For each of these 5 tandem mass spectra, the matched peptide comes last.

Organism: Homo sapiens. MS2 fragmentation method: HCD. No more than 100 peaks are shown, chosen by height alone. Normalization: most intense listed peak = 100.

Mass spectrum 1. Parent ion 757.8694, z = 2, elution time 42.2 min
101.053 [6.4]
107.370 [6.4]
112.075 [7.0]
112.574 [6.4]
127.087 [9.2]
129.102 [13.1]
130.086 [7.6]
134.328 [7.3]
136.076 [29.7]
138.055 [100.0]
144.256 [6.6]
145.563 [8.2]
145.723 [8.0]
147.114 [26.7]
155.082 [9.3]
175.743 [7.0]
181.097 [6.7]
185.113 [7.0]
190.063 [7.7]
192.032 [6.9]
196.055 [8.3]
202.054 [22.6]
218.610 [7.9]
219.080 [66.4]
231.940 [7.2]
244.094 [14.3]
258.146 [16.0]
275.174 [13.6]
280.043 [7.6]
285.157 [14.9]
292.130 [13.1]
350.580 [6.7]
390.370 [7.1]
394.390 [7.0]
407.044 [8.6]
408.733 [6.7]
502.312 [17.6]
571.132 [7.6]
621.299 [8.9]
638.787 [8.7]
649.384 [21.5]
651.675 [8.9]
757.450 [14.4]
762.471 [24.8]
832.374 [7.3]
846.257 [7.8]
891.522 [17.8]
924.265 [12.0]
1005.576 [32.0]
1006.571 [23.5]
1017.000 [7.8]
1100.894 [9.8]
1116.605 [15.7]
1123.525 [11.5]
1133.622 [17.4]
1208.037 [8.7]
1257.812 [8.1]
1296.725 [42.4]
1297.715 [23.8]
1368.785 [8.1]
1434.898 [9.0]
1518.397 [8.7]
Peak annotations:
147.114 → y1 +K
275.174 → y2 +Q
219.080 → b2 +AM[Oxidation]
129.102 → y1-H2O
130.086 → y1-NH3
258.146 → y2-NH3
155.082 → b2-CH4SO
136.076 → imm(Y)
Peptide: AM[Oxidation]YQNELFNLQK
Confidence: 0.90
Other possibilities: n/a
Modified residues: oxidation on M2 | Elemental formula: C67H103N17O21S | Error: +0.5 ppm | Backbone bonds with an ion: 3 of 11 | Order not fixed by the main ion series: A1-M2, Y3-L10

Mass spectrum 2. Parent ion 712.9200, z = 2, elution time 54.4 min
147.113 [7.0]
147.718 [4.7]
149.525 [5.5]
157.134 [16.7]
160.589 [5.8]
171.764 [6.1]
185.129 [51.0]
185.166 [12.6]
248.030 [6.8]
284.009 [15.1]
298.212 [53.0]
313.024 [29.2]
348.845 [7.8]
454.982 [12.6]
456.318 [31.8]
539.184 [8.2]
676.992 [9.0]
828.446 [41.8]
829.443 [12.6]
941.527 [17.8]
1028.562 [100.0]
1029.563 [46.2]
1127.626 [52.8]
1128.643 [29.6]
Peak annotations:
147.113 → y1 +K
456.318 → y4 +PLV
828.446 → y7 +EEN
941.527 → y8 +L
1028.562 → y9 +S
1127.626 → y10 +V
185.129 → b2 +AI
298.212 → b3 +I
157.134 → a2
829.443 → y7 iso1
1029.563 → y9 iso1
Peptide: AIIVSLEENPLVK
Confidence: 0.99
Other possibilities: n/a
Modified residues: none | Elemental formula: C65H113N15O20 | Error: -2.2 ppm | Backbone bonds with an ion: 7 of 12 | Order not fixed by the main ion series: A1-I2, E7-N9, P10-V12

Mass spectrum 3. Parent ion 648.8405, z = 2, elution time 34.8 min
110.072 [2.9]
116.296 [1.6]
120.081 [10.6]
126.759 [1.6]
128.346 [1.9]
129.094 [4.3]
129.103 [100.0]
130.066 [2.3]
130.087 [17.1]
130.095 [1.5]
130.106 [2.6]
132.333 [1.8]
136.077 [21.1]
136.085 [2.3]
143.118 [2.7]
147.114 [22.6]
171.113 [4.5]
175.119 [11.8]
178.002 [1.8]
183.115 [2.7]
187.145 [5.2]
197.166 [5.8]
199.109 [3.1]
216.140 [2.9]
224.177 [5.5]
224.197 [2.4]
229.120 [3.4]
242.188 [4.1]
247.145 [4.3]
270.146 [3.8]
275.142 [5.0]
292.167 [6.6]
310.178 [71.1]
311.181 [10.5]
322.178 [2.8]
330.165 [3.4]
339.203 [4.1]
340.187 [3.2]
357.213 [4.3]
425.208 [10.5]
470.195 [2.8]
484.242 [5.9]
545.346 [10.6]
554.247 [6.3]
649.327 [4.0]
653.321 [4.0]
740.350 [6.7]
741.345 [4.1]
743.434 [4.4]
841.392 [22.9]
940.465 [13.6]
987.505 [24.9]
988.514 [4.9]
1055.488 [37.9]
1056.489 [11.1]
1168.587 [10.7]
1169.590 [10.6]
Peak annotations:
147.114 → y1 +K
310.178 → y2 +Y
425.208 → y3 +D
554.247 → y4 +E
653.321 → y5 +V
740.350 → y6 +S
841.392 → y7 +T
940.465 → y8 +V
1055.488 → y9 +D
1168.587 → y10 +L
242.188 → b2 +KL
357.213 → b3 +D
743.434 → b7
987.505 → b9 +ED
129.103 → y1-H2O
130.087 → y1-NH3
292.167 → y2-H2O
224.177 → b2-H2O
339.203 → b3-H2O
340.187 → b3-NH3
229.120 → LD internal
136.077 → imm(Y)
311.181 → y2 iso1
988.514 → b9 iso1
1056.489 → y9 iso1
1169.590 → y10 iso1
Peptide: KLDVTSVEDYK
Confidence: 0.99
Other possibilities: n/a
Modified residues: none | Elemental formula: C57H93N13O21 | Error: +4.3 ppm | Backbone bonds with an ion: 10 of 10 | Order not fixed by the main ion series: none

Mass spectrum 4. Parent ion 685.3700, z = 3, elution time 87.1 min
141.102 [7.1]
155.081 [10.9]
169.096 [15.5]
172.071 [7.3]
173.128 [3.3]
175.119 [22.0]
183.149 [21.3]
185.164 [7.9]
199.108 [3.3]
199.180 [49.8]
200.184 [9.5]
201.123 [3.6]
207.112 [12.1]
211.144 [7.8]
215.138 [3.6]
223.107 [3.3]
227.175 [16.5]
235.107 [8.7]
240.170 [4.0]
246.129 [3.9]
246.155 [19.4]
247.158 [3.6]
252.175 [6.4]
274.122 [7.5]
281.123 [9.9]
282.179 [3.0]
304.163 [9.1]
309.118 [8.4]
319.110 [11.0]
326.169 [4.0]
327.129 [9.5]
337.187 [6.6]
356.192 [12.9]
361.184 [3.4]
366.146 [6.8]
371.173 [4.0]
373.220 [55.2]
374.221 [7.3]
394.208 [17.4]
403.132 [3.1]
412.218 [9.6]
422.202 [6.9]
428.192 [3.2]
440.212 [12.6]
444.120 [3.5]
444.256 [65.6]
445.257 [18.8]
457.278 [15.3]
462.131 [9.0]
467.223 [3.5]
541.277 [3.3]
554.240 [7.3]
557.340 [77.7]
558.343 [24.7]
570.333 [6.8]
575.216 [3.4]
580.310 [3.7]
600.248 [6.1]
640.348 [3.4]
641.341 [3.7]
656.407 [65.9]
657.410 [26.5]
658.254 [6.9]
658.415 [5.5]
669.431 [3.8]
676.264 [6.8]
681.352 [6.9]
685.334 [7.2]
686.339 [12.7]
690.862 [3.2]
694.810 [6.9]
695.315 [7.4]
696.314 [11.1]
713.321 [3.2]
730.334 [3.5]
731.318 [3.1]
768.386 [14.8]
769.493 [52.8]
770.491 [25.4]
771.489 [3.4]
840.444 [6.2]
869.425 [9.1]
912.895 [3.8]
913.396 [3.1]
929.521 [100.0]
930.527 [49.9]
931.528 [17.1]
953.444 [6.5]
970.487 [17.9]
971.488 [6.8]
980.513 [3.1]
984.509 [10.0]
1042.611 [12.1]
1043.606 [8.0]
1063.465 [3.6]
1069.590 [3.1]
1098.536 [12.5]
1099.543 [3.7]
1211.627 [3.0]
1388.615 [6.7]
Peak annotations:
175.119 → y1 +R
373.220 → y3 +PT
444.256 → y4 +A
557.340 → y5 +L
656.407 → y6 +V
769.493 → y7 +L
929.521 → y8 +C[Carbamidomethyl]
1042.611 → y9 +I
570.333 → y10++ +P
356.192 → y3-NH3
141.102 → AP-CO internal
155.081 → GP internal
169.096 → AP internal
183.149 → PI-CO internal
199.108 → PT internal
211.144 → PI internal
246.129 → IC[Carbamidomethyl]-CO internal
274.122 → IC[Carbamidomethyl] internal
282.179 → LAP internal
327.129 → GDGP internal
371.173 → PIC[Carbamidomethyl] internal
374.221 → y3 iso1
445.257 → y4 iso1
558.343 → y5 iso1
657.410 → y6 iso1
658.415 → y6 iso2
770.491 → y7 iso1
771.489 → y7 iso2
930.527 → y8 iso1
931.528 → y8 iso2
1043.606 → y9 iso1
Peptide: [Carbamyl]-PFLERGDGPIC[Carbamidomethyl]LVLAPTR
Confidence: 0.90
Other possibilities: n/a
Modified residues: carbamylation on the N-terminus and carbamidomethylation on C11 | Elemental formula: C91H148N26O26S | Error: +5.0 ppm | Backbone bonds with an ion: 9 of 17 | Order not fixed by the main ion series: P1-G8, P16-T17

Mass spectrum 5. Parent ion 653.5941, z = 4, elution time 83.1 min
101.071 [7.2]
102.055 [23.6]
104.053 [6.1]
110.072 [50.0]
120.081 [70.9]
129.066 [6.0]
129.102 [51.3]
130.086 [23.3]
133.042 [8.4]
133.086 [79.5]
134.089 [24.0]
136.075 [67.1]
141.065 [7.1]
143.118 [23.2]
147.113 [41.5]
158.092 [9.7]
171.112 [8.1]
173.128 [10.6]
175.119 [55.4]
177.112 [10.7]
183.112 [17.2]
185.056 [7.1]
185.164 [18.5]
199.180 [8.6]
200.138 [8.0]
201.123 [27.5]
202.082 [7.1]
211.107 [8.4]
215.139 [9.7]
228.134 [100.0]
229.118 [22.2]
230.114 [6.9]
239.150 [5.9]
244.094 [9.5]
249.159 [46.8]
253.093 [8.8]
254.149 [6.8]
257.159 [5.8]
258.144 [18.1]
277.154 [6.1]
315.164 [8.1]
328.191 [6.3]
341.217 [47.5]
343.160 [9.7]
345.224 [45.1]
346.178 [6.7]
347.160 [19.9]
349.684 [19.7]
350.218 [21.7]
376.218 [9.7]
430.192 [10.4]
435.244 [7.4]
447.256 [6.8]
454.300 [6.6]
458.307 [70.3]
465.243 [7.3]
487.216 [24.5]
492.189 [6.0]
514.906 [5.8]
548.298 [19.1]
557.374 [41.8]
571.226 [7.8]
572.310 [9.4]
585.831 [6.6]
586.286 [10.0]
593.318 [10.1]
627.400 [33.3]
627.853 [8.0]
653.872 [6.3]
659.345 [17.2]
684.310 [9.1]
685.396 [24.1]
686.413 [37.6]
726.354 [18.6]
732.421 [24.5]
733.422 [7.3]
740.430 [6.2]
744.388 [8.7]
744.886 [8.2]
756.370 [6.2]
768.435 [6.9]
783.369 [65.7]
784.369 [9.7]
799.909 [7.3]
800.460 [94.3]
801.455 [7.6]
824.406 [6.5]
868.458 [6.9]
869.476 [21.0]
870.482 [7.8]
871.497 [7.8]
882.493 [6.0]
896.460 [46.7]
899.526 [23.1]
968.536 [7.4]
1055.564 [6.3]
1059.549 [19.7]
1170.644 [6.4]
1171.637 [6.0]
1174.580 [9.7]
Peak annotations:
175.119 → y1 +R
345.224 → y3 +GI
458.307 → y4 +I
557.374 → y5 +V
686.413 → y6 +E
800.460 → y7 +N
899.526 → y8 +V
1059.549 → y9 +C[Carbamidomethyl]
1174.580 → y10 +D
783.369 → b6
158.092 → y1-NH3
328.191 → y3-NH3
882.493 → y8-NH3
315.164 → ISN internal
341.217 → LNI internal
343.160 → NLD internal
430.192 → SNLD internal
454.300 → LNII internal
102.055 → imm(E)
133.042 → imm(C(cam))
784.369 → b6 iso1
Peptide: [Acetyl]-C[Carbamidomethyl]PDVRLNIISNLDC[Carbamidomethyl]VNEVIGIR
Confidence: 0.85
Other possibilities: something unlisted 0.15
Modified residues: acetylation on the N-terminus, carbamidomethylation on C1 and carbamidomethylation on C14 | Elemental formula: C110H187N33O36S2 | Error: +8.2 ppm | Backbone bonds with an ion: 10 of 21 | Order not fixed by the main ion series: C1-L6, N7-L12, G20-I21
Apparently also in the isolation window: VIHDNFGIVEGLM[Oxidation]TTVHAITATQK, charge 4, m/z 653.59; its peaks: y1 147.113, b3 350.218, y3 376.218, y4 447.256, b4 465.243, y5 548.298, b6 726.354, y7 732.421, y8 869.476, b8 896.460, y11 1170.644